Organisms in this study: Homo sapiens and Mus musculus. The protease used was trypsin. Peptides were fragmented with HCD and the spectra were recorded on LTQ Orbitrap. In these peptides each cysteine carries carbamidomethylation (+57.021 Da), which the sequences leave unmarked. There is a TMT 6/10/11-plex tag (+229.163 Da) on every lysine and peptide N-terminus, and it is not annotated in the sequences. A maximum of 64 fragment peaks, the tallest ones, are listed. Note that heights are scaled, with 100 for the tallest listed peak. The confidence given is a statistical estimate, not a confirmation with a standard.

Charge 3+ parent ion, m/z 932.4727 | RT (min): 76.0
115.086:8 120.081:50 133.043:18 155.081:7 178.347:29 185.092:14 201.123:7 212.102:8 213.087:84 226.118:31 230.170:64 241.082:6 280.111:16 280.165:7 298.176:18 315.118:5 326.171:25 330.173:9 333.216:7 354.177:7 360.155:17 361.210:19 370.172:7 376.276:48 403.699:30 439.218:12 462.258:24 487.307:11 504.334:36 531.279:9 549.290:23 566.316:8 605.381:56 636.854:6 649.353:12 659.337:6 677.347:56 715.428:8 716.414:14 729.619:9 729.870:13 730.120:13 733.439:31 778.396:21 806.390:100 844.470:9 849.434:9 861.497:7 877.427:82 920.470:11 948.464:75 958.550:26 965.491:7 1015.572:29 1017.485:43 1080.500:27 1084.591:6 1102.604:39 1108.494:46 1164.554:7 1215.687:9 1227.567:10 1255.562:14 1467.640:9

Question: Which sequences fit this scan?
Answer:
1. MTSQEAACFPDIISGPQQTQK	99%

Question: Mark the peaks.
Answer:
  120.081 Imm-F
  133.043 Imm-C(cam)
  155.081 internal GP
  185.092 internal PD-CO
  201.123 internal IS
  213.087 internal PD
  226.118 internal PQ
  230.170 intact tag
  326.171 internal PDI
  333.216 a1
  354.177 internal PQQ
  360.155 internal FPD
  361.210 b1
  370.172 internal SGPQ
  376.276 y1
  462.258 b2
  487.307 y2-NH3
  504.334 y2
  531.279 b3-H2O
  549.290 b3
  605.381 y3
  649.353 a4
  659.337 b4-H2O
  677.347 b4
  715.428 y4-H2O
  716.414 y4-NH3
  733.439 y4
  778.396 a5
  806.390 b5
  844.470 y13(2+)
  849.434 a6
  861.497 y5
  877.427 b6
  920.470 a7
  948.464 b7
  958.550 y6
  1015.572 y7
  1080.500 a8
  1084.591 y8-H2O
  1102.604 y8
  1108.494 b8
  1215.687 y9
  1227.567 a9
  1255.562 b9
  1467.640 b11

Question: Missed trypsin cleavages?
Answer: No, none.

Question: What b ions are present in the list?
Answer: b1, b2, b3, b4, b5, b6, b7, b8, b9 and b11.

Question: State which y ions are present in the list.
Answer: y1, y2, y3, y4, y5, y6, y7, y8, y9 and y13.

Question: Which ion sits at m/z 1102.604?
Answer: The ion y8 accounts for m/z 1102.604: the last 8 residues (SGPQQTQK), charge 1+.